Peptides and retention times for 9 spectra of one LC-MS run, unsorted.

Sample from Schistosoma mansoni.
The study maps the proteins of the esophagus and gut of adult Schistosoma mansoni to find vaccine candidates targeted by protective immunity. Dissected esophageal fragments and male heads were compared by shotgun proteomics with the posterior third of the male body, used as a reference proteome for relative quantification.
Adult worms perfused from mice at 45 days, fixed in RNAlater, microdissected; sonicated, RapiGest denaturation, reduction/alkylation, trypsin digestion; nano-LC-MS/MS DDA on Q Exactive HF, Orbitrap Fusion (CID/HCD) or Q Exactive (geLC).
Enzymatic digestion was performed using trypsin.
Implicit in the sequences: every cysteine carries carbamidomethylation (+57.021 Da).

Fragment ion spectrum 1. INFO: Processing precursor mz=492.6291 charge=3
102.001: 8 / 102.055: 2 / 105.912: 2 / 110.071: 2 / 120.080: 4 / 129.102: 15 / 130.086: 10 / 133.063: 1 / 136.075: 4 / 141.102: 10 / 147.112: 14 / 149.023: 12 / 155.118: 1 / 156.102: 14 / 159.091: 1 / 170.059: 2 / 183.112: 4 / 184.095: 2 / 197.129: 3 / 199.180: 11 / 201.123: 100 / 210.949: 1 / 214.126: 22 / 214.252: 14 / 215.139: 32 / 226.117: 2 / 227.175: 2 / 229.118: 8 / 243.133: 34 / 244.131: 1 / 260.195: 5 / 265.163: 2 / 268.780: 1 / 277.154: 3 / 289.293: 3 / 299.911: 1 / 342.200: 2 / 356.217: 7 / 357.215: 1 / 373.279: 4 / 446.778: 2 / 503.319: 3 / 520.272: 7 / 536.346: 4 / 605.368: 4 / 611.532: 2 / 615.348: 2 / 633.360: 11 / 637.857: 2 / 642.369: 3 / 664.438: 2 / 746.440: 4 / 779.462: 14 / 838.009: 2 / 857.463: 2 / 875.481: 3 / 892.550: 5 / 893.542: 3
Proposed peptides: {"DILELIDKYLIK": 0.99}
Peaks accounted for:
| m/z | ion |
|---|---|
| 102.06 | imm E |
| 129.10 | y1-H2O |
| 130.09 | y1-NH3 |
| 136.08 | imm Y |
| 147.11 | y1 |
| 199.18 | internal-IL-CO |
| 201.12 | a2 |
| 215.14 | internal-LE-CO |
| 227.18 | internal-IL |
| 229.12 | b2 |
| 243.13 | internal-LE |
| 260.20 | y2 |
| 277.15 | internal-YL |
| 342.20 | b3 |
| 356.22 | internal-ILE |
| 357.22 | internal-IDK |
| 373.28 | y3 |
| 446.78 | y7++ |
| 503.32 | y8++ |
| 520.27 | internal-IDKY |
| 536.35 | y4 |
| 664.44 | y5 |
| 779.46 | y6 |
| 892.55 | y7 |
Recorded at 199.7 min

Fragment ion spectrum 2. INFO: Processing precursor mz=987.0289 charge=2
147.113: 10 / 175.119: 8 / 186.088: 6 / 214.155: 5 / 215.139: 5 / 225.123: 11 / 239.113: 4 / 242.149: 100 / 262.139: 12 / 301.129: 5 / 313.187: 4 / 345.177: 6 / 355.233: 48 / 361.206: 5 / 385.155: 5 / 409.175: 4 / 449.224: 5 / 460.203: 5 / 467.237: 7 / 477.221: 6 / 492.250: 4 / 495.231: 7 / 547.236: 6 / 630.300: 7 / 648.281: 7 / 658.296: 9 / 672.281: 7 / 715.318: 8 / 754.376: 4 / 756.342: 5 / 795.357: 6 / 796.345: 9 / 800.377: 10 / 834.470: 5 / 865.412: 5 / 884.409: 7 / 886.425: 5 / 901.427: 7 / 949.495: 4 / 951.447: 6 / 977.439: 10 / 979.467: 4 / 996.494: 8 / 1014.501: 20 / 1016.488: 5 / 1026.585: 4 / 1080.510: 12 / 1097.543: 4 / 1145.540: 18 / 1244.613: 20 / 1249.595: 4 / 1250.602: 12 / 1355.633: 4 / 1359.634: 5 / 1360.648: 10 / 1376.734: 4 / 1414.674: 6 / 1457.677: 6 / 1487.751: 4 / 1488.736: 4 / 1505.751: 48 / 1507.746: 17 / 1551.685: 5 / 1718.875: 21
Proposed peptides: {"IQIIPSKEDDKTIMVDK": 0.90}
Peaks accounted for:
| m/z | ion |
|---|---|
| 147.11 | y1 |
| 214.16 | a2 |
| 215.14 | internal-TI |
| 225.12 | b2-NH3 |
| 242.15 | b2 |
| 262.14 | y2 |
| 313.19 | internal-PSK |
| 345.18 | internal-SKE |
| 355.23 | b3 |
| 361.21 | y3 |
| 460.20 | internal-SKED |
| 492.25 | y4 |
| 672.28 | internal-PSKEDD |
| 834.47 | y7 |
| 949.50 | y8 |
| 1487.75 | y13-H2O |
| 1488.74 | y13-NH3 |
| 1505.75 | y13 |
Probable co-eluting peptide: ANATHYGLGAGVFTSDM(+15.99)DK/2 at m/z 985.95, with b2 186.09, y3 409.18, b5 495.23, b6 658.30, b7 715.32
Recorded at 77.8 min

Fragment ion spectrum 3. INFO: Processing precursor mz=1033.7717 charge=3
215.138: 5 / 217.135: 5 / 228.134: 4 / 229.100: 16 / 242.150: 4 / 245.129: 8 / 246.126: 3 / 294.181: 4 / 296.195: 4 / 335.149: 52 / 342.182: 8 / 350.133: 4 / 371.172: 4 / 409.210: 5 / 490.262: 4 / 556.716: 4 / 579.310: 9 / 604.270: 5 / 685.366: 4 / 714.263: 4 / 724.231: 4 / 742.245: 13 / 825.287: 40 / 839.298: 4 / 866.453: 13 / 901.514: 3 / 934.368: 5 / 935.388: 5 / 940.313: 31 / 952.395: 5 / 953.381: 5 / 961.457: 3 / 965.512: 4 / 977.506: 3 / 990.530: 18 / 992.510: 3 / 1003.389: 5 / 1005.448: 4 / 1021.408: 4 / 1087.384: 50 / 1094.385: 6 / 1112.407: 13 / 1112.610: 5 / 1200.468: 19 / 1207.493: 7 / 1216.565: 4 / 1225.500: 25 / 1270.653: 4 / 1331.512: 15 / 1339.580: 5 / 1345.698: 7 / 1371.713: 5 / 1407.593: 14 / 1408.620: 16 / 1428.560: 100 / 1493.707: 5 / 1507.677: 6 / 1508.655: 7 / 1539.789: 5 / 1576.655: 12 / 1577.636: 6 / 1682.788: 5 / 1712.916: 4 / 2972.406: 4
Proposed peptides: {"EACEDHPLCIISVFPMLFDCQSDCR": 0.99}
Peaks accounted for:
| m/z | ion |
|---|---|
| 217.14 | internal-FP-CO |
| 229.10 | internal-PM |
| 245.13 | internal-FP |
| 335.15 | y2 |
| 342.18 | internal-PML |
| 371.17 | internal-PLC |
| 556.72 | b9++ |
| 724.23 | b6-H2O |
| 742.25 | b6 |
| 825.29 | y6 |
| 839.30 | b7 |
| 934.37 | b8-H2O |
| 940.31 | y7 |
| 952.40 | b8 |
| 1087.38 | y8 |
| 1094.39 | b9-H2O |
| 1112.41 | b9 |
| 1200.47 | y9 |
| 1207.49 | b10-H2O |
| 1225.50 | b10 |
| 1331.51 | y10 |
| 1407.59 | b12-H2O |
| 1428.56 | y11 |
Recorded at 196.5 min

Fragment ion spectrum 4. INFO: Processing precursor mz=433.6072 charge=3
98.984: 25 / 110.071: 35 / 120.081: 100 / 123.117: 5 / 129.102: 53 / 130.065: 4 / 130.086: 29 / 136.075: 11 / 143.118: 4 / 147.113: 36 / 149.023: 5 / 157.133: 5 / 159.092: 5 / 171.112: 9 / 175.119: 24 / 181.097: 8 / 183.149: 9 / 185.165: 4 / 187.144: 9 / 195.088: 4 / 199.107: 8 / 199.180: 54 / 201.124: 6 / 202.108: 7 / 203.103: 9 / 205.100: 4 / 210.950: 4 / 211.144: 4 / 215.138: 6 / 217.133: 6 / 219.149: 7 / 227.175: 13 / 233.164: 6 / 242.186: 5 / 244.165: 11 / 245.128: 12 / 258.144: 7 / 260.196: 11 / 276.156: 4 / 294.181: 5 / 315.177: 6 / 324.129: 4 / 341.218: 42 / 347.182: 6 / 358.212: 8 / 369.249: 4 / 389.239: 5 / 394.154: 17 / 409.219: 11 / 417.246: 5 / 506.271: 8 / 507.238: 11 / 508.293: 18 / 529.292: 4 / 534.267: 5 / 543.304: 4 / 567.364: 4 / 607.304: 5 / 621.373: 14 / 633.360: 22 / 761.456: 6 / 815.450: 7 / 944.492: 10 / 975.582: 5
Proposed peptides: {"LLPTLKPFIEK": 0.99}
Peaks accounted for:
| m/z | ion |
|---|---|
| 120.08 | imm F |
| 129.10 | y1-H2O |
| 130.09 | y1-NH3 |
| 147.11 | y1 |
| 199.18 | a2 |
| 227.18 | b2 |
| 258.14 | y2-H2O |
| 276.16 | y2 |
| 389.24 | y3 |
| 633.36 | y5 |
| 761.46 | y6 |
| 975.58 | y8 |
Probable co-eluting peptide: FPLEGHIVSFR/3 at m/z 434.57, with y1 175.12, b2 245.13, b3 358.21, y3 409.22, y5 621.37, y7 815.45, y8 944.49
Recorded at 103.1 min

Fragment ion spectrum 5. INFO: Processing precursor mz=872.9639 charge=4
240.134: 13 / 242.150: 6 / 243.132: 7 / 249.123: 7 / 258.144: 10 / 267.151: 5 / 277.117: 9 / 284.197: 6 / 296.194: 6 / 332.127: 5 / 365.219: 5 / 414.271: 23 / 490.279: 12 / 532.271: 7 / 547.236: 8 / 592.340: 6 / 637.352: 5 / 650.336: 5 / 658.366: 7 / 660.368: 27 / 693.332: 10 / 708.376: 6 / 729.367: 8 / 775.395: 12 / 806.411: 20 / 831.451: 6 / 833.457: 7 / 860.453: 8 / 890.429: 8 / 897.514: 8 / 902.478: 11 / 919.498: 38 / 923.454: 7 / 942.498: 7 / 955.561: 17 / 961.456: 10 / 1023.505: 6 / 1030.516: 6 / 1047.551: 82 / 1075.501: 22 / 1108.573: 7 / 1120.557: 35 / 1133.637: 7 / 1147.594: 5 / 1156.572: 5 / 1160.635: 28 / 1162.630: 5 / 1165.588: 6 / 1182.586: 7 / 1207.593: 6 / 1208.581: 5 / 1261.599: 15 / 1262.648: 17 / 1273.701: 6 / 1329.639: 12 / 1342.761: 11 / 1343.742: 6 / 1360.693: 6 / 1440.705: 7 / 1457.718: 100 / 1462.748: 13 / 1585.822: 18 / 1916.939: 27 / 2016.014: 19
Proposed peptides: {"DVVQNHLIQILSLVAMEKPVSVNADDIRDEK": 0.99}
Peaks accounted for:
| m/z | ion |
|---|---|
| 242.15 | internal-IQ |
| 258.14 | y2-H2O |
| 284.20 | internal-LVA |
| 332.13 | internal-AME |
| 660.37 | y5 |
| 693.33 | b6 |
| 729.37 | y13++ |
| 775.40 | y6 |
| 806.41 | b7 |
| 890.43 | y7 |
| 902.48 | b8-NH3 |
| 919.50 | b8 |
| 923.45 | y16++ |
| 961.46 | y8 |
| 1030.52 | b9-NH3 |
| 1047.55 | b9 |
| 1075.50 | y9 |
| 1108.57 | y20++ |
| 1156.57 | y10-H2O |
| 1160.64 | b10 |
| 1261.60 | y11 |
| 1342.76 | b12-H2O |
| 1343.74 | b12-NH3 |
| 1360.69 | y12 |
| 1440.71 | y13-NH3 |
| 1457.72 | y13 |
| 1585.82 | y14 |
| 1916.94 | y17 |
| 2016.01 | y18 |
Recorded at 190.4 min

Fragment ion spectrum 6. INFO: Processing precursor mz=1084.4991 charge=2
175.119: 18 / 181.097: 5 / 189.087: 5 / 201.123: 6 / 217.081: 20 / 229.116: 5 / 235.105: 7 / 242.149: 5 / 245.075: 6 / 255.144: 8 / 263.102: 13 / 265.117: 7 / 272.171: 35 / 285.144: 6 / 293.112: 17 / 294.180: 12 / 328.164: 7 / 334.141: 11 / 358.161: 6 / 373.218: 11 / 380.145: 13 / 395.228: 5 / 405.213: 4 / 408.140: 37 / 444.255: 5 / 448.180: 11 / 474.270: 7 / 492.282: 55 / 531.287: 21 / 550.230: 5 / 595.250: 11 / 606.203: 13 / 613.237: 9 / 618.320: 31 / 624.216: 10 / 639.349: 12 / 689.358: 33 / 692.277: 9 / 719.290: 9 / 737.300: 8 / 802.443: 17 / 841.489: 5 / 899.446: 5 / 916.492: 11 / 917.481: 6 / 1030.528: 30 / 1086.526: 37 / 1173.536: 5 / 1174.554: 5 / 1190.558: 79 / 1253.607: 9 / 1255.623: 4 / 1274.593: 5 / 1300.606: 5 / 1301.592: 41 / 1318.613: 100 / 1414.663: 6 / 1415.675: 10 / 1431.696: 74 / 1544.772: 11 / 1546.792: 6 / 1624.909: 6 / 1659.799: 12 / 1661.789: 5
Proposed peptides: {"SEYEDLLQCNNLASSATPR": 0.99}
Peaks accounted for:
| m/z | ion |
|---|---|
| 175.12 | y1 |
| 189.09 | a2 |
| 201.12 | internal-DL-CO |
| 217.08 | b2 |
| 229.12 | internal-DL |
| 242.15 | internal-LQ |
| 245.08 | internal-ED |
| 255.14 | y2-NH3 |
| 265.12 | internal-EY-CO |
| 272.17 | y2 |
| 293.11 | internal-EY |
| 358.16 | internal-EDL |
| 373.22 | y3 |
| 380.15 | b3 |
| 408.14 | internal-YED |
| 444.26 | y4 |
| 531.29 | y5 |
| 606.20 | b5-H2O |
| 618.32 | y6 |
| 624.22 | b5 |
| 689.36 | y7 |
| 719.29 | b6-H2O |
| 737.30 | b6 |
| 802.44 | y8 |
| 899.45 | y9-NH3 |
| 916.49 | y9 |
| 1030.53 | y10 |
| 1173.54 | y11-NH3 |
| 1190.56 | y11 |
| 1300.61 | y12-H2O |
| 1301.59 | y12-NH3 |
| 1318.61 | y12 |
| 1414.66 | y13-NH3 |
| 1415.68 | y13-NH3 M+1 |
| 1431.70 | y13 |
| 1544.77 | y14 |
| 1659.80 | y15 |
Recorded at 120.1 min

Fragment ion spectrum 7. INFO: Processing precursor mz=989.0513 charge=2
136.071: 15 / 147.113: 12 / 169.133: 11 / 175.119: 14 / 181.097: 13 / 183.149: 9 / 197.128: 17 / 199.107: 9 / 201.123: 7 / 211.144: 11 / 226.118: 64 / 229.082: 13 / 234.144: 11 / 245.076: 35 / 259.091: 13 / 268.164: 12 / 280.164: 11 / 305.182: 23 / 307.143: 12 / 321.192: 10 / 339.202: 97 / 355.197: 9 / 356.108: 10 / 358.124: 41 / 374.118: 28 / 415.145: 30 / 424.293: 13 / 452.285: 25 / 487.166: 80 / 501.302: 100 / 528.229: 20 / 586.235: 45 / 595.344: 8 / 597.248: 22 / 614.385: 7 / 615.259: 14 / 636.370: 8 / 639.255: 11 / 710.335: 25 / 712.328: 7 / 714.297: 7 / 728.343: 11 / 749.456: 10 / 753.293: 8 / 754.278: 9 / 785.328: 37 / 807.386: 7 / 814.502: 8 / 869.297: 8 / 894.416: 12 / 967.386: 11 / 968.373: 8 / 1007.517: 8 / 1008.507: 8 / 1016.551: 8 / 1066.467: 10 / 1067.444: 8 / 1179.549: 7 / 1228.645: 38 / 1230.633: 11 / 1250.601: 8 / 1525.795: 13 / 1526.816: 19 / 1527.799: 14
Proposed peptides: {"IPQLPTVPDSDLSIPVASK": 0.99}
Peaks accounted for:
| m/z | ion |
|---|---|
| 147.11 | y1 |
| 183.15 | a2 |
| 211.14 | b2 |
| 234.14 | y2 |
| 268.16 | internal-PVA |
| 305.18 | y3 |
| 321.19 | b3-H2O |
| 339.20 | b3 |
| 355.20 | internal-PVAS |
| 415.15 | internal-PDSD |
| 424.29 | a4 |
| 452.29 | b4 |
| 501.30 | y5 |
| 528.23 | internal-PDSDL |
| 614.39 | y6 |
| 615.26 | internal-PDSDLS |
| 636.37 | internal-PQLPTV |
| 749.46 | b7 |
| 814.50 | y8 |
| 1016.55 | y10 |
| 1228.65 | y12 |
| 1525.80 | y15 |
Recorded at 150.5 min

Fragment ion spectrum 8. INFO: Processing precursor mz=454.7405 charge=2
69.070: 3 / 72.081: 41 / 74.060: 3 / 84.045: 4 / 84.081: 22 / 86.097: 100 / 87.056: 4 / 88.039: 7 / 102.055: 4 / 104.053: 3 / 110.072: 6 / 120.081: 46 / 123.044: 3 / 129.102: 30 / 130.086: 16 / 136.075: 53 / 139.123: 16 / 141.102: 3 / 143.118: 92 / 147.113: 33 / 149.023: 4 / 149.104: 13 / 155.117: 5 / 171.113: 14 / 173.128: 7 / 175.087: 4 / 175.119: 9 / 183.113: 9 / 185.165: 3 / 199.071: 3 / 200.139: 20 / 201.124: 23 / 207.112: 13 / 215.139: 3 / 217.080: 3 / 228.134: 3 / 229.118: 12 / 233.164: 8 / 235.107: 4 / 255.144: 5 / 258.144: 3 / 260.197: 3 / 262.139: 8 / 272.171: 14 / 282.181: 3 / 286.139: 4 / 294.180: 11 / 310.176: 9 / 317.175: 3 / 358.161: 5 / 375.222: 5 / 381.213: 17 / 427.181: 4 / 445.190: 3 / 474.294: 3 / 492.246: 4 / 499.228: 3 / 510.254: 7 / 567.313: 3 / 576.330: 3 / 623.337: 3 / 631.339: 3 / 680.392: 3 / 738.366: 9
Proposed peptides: {"GIDIESFK": 0.99}
Peaks accounted for:
| m/z | ion |
|---|---|
| 84.05 | imm E-H2O |
| 84.08 | imm K-NH3 |
| 86.10 | imm L/I |
| 88.04 | imm D |
| 102.06 | imm E |
| 120.08 | imm F |
| 129.10 | y1-H2O |
| 130.09 | y1-NH3 |
| 143.12 | a2 |
| 147.11 | y1 |
| 171.11 | b2 |
| 199.07 | internal-ES-H2O |
| 201.12 | internal-ID-CO |
| 207.11 | internal-SF-CO |
| 217.08 | internal-ES |
| 229.12 | internal-ID |
| 235.11 | internal-SF |
| 258.14 | a3 |
| 286.14 | b3 |
| 294.18 | y2 |
| 358.16 | internal-DIE |
| 381.21 | y3 |
| 445.19 | internal-DIES |
| 492.25 | y4-H2O |
| 510.25 | y4 |
| 623.34 | y5 |
| 738.37 | y6 |
Recorded at 77.8 min

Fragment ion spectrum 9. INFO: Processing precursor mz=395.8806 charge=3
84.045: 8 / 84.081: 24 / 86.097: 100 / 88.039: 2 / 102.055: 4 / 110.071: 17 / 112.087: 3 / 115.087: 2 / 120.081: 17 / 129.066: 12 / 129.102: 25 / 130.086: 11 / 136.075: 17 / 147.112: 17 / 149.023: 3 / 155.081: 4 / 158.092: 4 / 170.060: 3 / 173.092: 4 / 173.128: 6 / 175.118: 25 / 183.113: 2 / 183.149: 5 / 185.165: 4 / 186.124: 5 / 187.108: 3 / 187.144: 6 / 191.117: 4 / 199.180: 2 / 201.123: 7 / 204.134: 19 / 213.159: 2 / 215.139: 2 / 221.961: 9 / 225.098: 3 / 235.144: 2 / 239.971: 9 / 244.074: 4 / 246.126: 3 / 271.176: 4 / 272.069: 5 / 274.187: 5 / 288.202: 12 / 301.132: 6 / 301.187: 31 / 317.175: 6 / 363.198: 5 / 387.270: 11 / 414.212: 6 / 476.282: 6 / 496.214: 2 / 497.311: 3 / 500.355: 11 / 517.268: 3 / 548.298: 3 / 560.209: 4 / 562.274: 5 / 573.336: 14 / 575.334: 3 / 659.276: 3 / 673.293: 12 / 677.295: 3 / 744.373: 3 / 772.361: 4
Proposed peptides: {"IYHSGDVIPGK": 0.99}
Peaks accounted for:
| m/z | ion |
|---|---|
| 84.08 | imm K-NH3 |
| 86.10 | imm L/I |
| 88.04 | imm D |
| 110.07 | imm H |
| 129.10 | y1-H2O |
| 130.09 | y1-NH3 |
| 136.08 | imm Y |
| 147.11 | y1 |
| 155.08 | internal-PG |
| 185.17 | internal-VI-CO |
| 186.12 | y2-H2O |
| 187.11 | y2-NH3 |
| 204.13 | y2 |
| 213.16 | internal-VI |
| 225.10 | internal-HS |
| 301.19 | y3 |
| 414.21 | b3 |
| 673.29 | b6 |
| 772.36 | b7 |
Recorded at 33.8 min